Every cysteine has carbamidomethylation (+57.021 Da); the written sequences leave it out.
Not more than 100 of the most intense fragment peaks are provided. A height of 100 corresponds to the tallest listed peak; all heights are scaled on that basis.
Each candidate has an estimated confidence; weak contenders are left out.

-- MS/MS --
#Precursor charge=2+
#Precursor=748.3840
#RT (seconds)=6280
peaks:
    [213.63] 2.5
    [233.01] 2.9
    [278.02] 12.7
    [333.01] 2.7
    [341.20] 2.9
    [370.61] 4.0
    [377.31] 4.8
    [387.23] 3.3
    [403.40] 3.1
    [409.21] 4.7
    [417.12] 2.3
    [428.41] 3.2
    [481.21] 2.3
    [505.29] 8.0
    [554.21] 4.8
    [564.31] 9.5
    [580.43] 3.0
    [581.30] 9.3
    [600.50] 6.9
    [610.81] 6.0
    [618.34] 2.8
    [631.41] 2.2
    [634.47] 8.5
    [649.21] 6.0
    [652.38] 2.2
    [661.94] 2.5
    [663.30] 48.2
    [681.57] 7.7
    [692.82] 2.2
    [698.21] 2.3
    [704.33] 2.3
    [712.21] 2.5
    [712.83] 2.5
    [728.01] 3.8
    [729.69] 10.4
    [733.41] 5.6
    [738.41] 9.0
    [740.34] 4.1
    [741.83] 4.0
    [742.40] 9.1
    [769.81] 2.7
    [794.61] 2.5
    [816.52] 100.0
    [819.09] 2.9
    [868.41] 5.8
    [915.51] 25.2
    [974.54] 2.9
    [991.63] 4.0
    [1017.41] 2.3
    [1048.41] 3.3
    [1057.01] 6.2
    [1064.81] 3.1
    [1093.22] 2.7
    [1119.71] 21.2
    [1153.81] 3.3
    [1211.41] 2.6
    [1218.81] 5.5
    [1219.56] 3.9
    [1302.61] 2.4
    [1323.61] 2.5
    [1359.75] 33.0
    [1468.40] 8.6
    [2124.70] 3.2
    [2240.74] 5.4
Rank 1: YNVGFVPTITEQK (99%)
Modifications: none | Elemental formula: C69H106N16O21 | Monoisotopic mass: 1494.7718 Da | Error: -12.3 ppm | Backbone bonds with an ion: 6 of 12 | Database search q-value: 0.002 | Protein's organism: Desulfonema magnum | Precursor neutral mass: 1494.753 Da | Stretches of unproven order: Y1-N2, G4-F5, P7-T8, T10-K13
Identified fragments: 278.02 (b2), 377.31 (b3), 387.23 (y3-NH3), 417.12 (b4-NH3), 505.29 (y4), 564.31 (b5-NH3), 581.30 (b5), 600.50 (y5-H2O), 618.34 (y5), 652.38 (a6), 663.30 (b6-NH3), 816.52 (y7), 915.51 (y8), 974.54 (b9-NH3), 991.63 (b9), 1119.71 (y10), 1218.81 (y11)

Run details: The biological material was derived from Desulfonema magnum str. Montpellier. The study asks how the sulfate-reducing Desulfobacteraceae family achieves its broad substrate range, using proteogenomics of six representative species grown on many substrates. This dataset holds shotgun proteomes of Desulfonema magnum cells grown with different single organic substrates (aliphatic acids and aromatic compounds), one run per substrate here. Cell pellets lysed in urea/thiourea buffer, reduced, alkylated, in-solution trypsin digest (1 µg); nanoLC trap-column with 25 cm C18 column, 240 min gradient; captive spray ESI, amaZon speed ETD ion trap, positive mode, top-20 MS/MS. Digestion enzyme: trypsin. Instrument of acquisition: Bruker Daltonics amaZon series. Fragment tolerance: 0.5 m/z.